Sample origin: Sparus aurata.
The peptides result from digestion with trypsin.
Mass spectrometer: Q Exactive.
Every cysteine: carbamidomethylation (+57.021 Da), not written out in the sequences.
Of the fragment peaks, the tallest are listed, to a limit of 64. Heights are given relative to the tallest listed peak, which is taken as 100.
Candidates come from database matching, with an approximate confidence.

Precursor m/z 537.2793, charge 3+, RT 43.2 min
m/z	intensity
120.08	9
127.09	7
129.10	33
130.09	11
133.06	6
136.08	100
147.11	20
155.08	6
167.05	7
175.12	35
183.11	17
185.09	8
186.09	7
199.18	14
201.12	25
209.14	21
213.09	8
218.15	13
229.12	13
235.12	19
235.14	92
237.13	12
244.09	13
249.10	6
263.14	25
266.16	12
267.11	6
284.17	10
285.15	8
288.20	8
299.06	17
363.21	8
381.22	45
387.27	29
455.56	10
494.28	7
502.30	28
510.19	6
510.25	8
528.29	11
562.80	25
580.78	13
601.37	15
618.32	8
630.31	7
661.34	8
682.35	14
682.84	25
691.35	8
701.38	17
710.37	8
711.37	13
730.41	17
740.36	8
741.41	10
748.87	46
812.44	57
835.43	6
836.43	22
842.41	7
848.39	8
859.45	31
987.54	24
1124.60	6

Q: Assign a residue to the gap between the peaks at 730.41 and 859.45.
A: The spacing comes out at 129.04. That corresponds to glutamate (E), residue mass 129.04.

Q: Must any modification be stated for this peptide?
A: No modification to report.

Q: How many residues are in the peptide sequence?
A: 13 residues in total.

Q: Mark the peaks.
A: y1 +R at 175.12 | y2 +L at 288.20 | y3 +V at 387.27 | y4 +D at 502.30 | y5 +V at 601.37 | y6 +E at 730.41 | y7 +E at 859.45 | y8 +K at 987.54 | y8^2 at 494.28 | y9 +H at 1124.60 | y9^2 at 562.80 | y11^2 +QE at 691.35 | y12^2 +D at 748.87 | b2 +LD at 229.12 | y10-H2O^2 at 618.32 | y11-H2O^2 at 682.35 | y11-NH3^2 at 682.84 | y12-NH3^2 at 740.36 | a2 at 201.12 | int(DQEH) at 510.19

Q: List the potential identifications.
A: LDQEHKEEVDVLR - firm
Likely also present: YVANVFPHK, 2+, precursor 537.79. Ions: y1 at 147.11 | b2 at 263.14 | y2 at 284.17 | y3 at 381.22 | y4 at 528.29 | y6 at 741.41 | y7 at 812.44